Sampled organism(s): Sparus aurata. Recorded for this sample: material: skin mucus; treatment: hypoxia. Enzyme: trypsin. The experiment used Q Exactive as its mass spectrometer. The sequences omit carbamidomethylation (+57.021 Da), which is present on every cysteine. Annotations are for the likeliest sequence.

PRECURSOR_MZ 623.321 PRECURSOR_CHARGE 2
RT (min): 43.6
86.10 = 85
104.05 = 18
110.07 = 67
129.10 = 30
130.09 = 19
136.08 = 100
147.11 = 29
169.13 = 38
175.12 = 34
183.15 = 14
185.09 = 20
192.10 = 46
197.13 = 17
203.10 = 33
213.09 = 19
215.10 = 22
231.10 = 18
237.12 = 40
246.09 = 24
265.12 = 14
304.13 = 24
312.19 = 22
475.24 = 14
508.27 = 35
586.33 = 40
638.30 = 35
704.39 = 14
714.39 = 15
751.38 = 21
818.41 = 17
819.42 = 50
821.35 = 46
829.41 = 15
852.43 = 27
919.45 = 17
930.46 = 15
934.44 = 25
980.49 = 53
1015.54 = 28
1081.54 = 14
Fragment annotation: 175.12: y1 | 704.39: y6 | 819.42: y7 | 1015.54: y9 | 508.27: y9++ | 231.10: b2 | 213.09: b2-H2O | 203.10: a2 | 86.10: Imm-L/I
Putative IDs: {"TEPVDSETVIR": 0.90}
Elemental formula: C52H88N14O21
Matched intensity: 26%
Cleavages seen: 4 of 10
Protein: Epithelial splicing regulatory protein 2 (ESRP2, A0A671VG34)
Location: 198-208
Order not shown by the fragments: T1-E2, P3-V4, S6-I10
Another precursor seems to contribute: YTGATIYHYR [z=2] - 265.12: b2 | 475.24: y3 | 638.30: y4 | 751.38: y5 | 852.43: y6 | 980.49: y8 | 1081.54: y9